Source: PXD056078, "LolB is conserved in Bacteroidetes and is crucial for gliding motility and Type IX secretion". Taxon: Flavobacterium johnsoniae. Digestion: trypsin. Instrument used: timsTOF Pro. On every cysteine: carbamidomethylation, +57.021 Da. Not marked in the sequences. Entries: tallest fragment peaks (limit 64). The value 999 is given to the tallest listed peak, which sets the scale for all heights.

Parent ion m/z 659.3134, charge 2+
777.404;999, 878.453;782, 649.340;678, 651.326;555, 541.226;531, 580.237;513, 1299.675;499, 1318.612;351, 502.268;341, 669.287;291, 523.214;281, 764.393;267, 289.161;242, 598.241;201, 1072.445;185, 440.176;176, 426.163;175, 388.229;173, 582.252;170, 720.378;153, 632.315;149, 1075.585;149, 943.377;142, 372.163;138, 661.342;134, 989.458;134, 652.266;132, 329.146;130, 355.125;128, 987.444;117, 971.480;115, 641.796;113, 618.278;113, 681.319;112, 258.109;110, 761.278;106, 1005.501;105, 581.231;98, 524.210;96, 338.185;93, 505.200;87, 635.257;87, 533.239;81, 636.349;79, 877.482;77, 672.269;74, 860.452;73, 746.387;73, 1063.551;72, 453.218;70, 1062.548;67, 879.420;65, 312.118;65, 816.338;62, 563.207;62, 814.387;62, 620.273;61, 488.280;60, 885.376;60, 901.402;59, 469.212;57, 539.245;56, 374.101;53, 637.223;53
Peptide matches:
1) (-17.03)-QAEQTGAFNVNR, 0.99
PTMs: cyclisation to pyroglutamate on the N-terminus | Calculated mass: 1316.6109 Da | Mass error: +1.0 ppm | Bond coverage: 8 of 11 | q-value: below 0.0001 | Neutral mass: 1316.612 Da
Peak labels: 777.40 [y7], 878.45 [y8], 649.34 [y5], 541.23 [b5], 580.24 [b6-H2O], 502.27 [y4], 669.29 [b7], 523.21 [b5-H2O], 289.16 [y2], 598.24 [b6], 440.18 [b4], 388.23 [y3], 720.38 [y6], 632.32 [y5-NH3], 652.27 [b7-NH3], 329.15 [int. AEQ], 258.11 [int. EQ], 581.23 [b6-NH3], 860.45 [y8-H2O], 312.12 [b3], 816.34 [b8]